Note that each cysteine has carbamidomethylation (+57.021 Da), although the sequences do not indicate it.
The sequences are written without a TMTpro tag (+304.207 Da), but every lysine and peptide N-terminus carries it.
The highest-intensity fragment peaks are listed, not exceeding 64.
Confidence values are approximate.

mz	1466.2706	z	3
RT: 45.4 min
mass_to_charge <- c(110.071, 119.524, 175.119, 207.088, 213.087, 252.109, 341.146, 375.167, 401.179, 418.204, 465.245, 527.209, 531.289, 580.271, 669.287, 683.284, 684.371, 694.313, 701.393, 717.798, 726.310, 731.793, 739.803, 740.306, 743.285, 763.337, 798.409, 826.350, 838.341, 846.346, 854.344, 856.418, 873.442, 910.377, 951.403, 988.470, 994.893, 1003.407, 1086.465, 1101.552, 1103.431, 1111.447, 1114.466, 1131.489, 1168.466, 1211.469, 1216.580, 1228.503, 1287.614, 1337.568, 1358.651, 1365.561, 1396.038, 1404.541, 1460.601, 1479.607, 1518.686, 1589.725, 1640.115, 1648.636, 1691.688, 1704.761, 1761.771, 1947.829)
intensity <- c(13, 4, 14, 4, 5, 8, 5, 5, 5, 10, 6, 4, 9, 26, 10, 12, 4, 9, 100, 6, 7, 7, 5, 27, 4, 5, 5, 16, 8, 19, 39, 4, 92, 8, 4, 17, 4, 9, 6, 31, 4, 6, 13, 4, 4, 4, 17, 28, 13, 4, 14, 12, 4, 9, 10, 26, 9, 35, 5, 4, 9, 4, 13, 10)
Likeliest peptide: CDNCPYNHNPDQADTDNNGEGDACAADIDGDGILNER 0.99
Chemical formula: C167[13C]7H263N53[15N]2O73S3
Theoretical neutral mass: 4395.7896 Da
Intensity explained: 93%
Bonds covered: 29 of 36
Order not fixed by the main ion series: P10-D11, A13-D14, T15-D16, G19-E20, G30-D31, G32-I33, N35-E36
Matched peaks: 701.393: y6; 873.442: y8; 854.344: b4; 1589.725: y15; 1101.552: y10; 1228.503: b7; 740.306: b9(2+); 1479.607: b9; 580.271: b2; 846.346: b11(2+); 1216.580: y11; 988.470: y9; 826.350: a4; 1358.651: y13; 175.119: y1; 1761.771: y17; 1287.614: y12; 1114.466: b6; 110.071: Imm-H; 683.284: b8(2+); 1365.561: b8; 1460.601: p-17(3+); 1947.829: y19; 418.204: y3; 694.313: b3; 1003.407: b14(2+); 1691.688: b11; 531.289: y4; 1404.541: b22(2+); 1518.686: y14; 252.109: internal-NH; 910.377: b12(2+); 731.793: b9-17(2+); 1111.447: b16(2+); 1086.465: a6; 465.245: b1; 341.146: internal-PDQ; 375.167: internal-PYN; 401.179: y3-17; 213.087: internal-PD; 798.409: y7-18; 1640.115: b27-17(2+); 527.209: internal-PDQAD; 951.403: b5; 1168.466: b17(2+); 1337.568: a8; 856.418: y8-17; 1396.038: b22-17(2+); 1211.469: b7-17; 684.371: y6-17; 994.893: b14-17(2+); 1648.636: b27(2+); 1704.761: y16

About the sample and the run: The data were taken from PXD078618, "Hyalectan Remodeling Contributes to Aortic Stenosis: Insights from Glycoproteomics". The sample was sourced from Homo sapiens. Conditions of this sample: material: aortic valve leaflet; extract: guanidine HCl extract, glycopeptide enriched (HILIC-Z); multiplexed groups: control valve, noncalcified and calcified regions of diseased valve, pooled reference. The enzyme used for digestion was trypsin. Fragmentation by HCD; spectra measured on Orbitrap Ascend.